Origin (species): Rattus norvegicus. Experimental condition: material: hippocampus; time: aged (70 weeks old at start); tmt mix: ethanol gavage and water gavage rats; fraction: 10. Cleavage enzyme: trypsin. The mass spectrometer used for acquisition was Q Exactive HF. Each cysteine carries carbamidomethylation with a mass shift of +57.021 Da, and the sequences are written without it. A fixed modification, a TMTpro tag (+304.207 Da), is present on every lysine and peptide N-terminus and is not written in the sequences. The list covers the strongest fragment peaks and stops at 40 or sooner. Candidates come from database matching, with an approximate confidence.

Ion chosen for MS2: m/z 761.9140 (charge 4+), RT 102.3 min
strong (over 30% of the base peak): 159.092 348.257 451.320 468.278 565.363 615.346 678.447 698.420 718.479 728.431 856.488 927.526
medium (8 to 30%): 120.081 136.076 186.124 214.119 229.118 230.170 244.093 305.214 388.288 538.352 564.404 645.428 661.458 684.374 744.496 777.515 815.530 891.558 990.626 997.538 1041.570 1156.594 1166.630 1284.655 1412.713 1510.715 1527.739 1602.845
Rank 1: YFLQANDQQDLVEWVNVLNK (prob. 99%)
PTMs: only the fixed ones
Formula: C127[13C]14H216N30[15N]4O40
Precursor error: +0.2 ppm
Backbone bonds with an ion: 16 of 19
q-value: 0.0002
Peak labels:
mz,ion
451.320,y1
565.363,y2
678.447,y3
777.515,y4
891.558,y5
990.626,y6
468.278,b1
615.346,b2
728.431,b3
856.488,b4
927.526,b5
1041.570,b6
1156.594,b7
1284.655,b8
1412.713,b9
1527.739,b10
1510.715,b10-NH3
186.124,internal VN-CO
214.119,internal VN
229.118,internal DL
244.093,internal DQ
120.081,Imm-F
136.076,Imm-Y
159.092,Imm-W
305.214,whole tag